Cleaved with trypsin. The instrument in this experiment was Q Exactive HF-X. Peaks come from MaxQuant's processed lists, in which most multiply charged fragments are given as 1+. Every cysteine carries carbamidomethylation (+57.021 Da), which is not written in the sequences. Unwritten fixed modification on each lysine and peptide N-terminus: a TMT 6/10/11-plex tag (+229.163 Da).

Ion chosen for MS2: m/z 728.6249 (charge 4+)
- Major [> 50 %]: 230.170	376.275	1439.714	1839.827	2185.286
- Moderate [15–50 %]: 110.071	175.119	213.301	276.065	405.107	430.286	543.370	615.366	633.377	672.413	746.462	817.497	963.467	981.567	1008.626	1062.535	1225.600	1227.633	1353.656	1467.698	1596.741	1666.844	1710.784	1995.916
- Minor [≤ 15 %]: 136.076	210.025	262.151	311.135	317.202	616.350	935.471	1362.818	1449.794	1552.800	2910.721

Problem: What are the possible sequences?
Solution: HIDCAHVYQNENEVGVAIQEK [99%]

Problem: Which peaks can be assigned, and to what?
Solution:
- 110.071: imm H
- 136.076: imm Y
- 230.170: tag ion
- 276.065: int(DC)
- 376.275: y1+
- 615.366: y3-H2O+
- 616.350: y3-NH3+
- 633.377: y3+
- 746.462: y4+
- 817.497: y5+
- 935.471: a6+
- 963.467: b6+
- 1062.535: b7+
- 1225.600: b8+
- 1353.656: b9+
- 1439.714: a10+
- 1467.698: b10+
- 1596.741: b11+
- 1710.784: b12+
- 1839.827: b13+
- 1995.916: b15+

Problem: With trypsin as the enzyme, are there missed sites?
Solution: Missed sites: 0.

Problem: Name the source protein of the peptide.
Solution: Aldo-keto reductase family 1 member B1 (AKR1B1, P15121), residues 42 to 62.

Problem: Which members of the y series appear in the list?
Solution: y1, y3, y4 and y5.

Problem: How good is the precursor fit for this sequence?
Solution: Since the calculated m/z is 728.6248, the error works out to +0.2 ppm.